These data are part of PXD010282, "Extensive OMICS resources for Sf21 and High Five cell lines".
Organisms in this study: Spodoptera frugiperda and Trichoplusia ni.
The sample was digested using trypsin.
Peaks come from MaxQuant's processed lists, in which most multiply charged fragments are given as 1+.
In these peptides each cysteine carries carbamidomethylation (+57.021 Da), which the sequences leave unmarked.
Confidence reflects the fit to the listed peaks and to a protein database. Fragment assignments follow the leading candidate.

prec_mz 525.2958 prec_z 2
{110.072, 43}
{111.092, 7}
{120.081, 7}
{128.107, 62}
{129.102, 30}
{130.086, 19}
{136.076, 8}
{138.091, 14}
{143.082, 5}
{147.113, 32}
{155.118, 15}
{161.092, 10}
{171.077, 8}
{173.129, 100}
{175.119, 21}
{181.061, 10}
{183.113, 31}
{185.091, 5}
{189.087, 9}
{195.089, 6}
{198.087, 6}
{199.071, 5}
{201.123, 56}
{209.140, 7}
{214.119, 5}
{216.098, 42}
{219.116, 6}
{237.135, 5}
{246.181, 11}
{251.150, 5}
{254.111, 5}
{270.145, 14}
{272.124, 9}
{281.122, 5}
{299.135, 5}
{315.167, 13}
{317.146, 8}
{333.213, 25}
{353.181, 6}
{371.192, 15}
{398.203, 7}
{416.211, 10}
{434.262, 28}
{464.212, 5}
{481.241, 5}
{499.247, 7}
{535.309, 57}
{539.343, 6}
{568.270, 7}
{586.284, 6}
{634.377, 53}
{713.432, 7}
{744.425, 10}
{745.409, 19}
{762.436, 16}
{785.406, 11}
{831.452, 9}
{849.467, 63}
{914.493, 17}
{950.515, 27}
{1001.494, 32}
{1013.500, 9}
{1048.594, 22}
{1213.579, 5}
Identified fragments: 147.113 = y1 +K, 246.181 = y2 +V, 333.213 = y3 +S, 434.262 = y4 +T, 535.309 = y5 +T, 634.377 = y6 +V, 762.436 = y7 +Q, 849.467 = y8 +S, 950.515 = y9 +T, 201.123 = b2 +VT, 416.211 = b4 +SQ, 129.102 = y1-H2O, 130.086 = y1-NH3, 744.425 = y7-H2O, 745.409 = y7-NH3, 831.452 = y8-H2O, 183.113 = b2-H2O, 270.145 = b3-H2O, 398.203 = b4-H2O, 173.129 = a2, 161.092 = TS-CO internal, 171.077 = TS-H2O internal, 189.087 = TS internal, 198.087 = SQ-H2O internal, 216.098 = SQ internal, 299.135 = TSQ-H2O internal, 315.167 = SQV internal, 317.146 = TSQ internal
Sequence: VTSQVTTSVK
Certainty: 99%
Modified residues: none
Molecular formula: C44H80N12O17
Mass error: +0.6 ppm
Share of listed intensity explained: 63%
Bonds covered: 9 of 9
Residues the ladder does not order: none